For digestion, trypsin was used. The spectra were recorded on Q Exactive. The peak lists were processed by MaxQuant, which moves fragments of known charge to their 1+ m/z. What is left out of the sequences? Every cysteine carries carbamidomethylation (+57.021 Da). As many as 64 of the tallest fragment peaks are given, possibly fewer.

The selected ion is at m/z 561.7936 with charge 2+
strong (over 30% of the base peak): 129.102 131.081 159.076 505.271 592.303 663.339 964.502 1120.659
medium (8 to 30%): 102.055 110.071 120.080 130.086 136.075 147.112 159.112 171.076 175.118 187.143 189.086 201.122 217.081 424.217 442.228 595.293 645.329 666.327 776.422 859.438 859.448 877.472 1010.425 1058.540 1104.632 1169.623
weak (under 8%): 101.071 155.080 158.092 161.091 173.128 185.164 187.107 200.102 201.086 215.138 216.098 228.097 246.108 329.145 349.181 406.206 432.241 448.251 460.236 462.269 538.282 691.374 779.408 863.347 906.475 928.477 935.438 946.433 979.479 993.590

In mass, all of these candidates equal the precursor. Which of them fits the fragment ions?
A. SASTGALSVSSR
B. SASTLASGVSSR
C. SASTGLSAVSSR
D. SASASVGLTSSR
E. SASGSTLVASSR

Best fit: B
Totals of matched b and y ions: 8 for A, 12 for B, 8 for C, 6 for D and 6 for E.

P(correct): 99%
Peak labels: 131.081 is a2, 158.092 is y1-17, 159.076 is b2, 159.112 is VS-28 internal, 161.091 is ST-28 internal, 171.076 is ST-18 internal, 175.118 is y1, 187.107 is VS internal, 187.143 is TL-28 internal, 189.086 is ST internal, 215.138 is TL internal, 216.098 is ASG internal, 228.097 is b3-18, 246.108 is b3, 329.145 is b4-18, 349.181 is y3, 432.241 is a5, 442.228 is b5-18, 448.251 is y4, 460.236 is b5, 505.271 is y5, 592.303 is y6, 645.329 is y7-18, 663.339 is y7, 776.422 is y8, 877.472 is y9, 964.502 is y10